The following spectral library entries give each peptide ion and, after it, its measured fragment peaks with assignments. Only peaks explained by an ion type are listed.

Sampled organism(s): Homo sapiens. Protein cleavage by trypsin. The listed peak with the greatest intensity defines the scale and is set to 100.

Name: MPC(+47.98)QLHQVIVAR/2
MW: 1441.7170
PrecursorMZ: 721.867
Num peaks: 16
129.114 10 Imm-R
175.120 51 y1
246.156 24 y2
345.224 38 y3
458.307 43 y4
468.292 24 y8²⁺
508.151 14 b4
532.323 17 y9²⁺
557.379 21 y5
607.818 21 y10²⁺
656.349 24 y11²⁺
685.439 58 y6
822.495 100 y7
935.570 31 y8
1046.612 38 y9-NH3
1214.618 13 y10
Chance of being right: 0.90